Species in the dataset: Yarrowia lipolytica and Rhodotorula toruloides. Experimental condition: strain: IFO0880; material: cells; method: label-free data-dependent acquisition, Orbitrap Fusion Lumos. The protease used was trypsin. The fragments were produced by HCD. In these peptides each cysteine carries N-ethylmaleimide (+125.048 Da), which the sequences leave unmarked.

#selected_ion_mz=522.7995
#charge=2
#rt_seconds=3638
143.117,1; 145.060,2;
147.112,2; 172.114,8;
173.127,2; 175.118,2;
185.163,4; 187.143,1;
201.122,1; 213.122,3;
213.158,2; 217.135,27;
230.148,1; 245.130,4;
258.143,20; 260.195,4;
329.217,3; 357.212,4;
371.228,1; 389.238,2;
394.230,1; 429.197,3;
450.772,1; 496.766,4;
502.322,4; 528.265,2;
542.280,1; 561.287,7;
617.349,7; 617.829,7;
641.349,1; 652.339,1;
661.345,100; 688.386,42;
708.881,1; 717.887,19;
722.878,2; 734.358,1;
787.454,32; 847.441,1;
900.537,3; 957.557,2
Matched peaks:
  147.112 y(1) +K
  260.195 y(2) +I
  389.238 y(3) +E
  502.322 y(4) +I
  617.349 y(5) +D
  688.386 y(6) +A
  787.454 y(7) +V
  394.230 y(7) 2+
  900.537 y(8) +L
  450.772 y(8) 2+
  957.557 y(9) +G
  145.060 b(2) +SG
  258.143 b(3) +L
  357.212 b(4) +V
  371.228 y(3)-H2O
  230.148 a(3)
  329.217 a(4)
  429.197 int. ADIE
Best hit: SGLVADIEIK, probability 0.99
Intensity explained: 40%
Backbone bonds with an ion: 9 of 9
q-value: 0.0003
Neutral mass: 1043.584 Da
Stretches of unproven order: none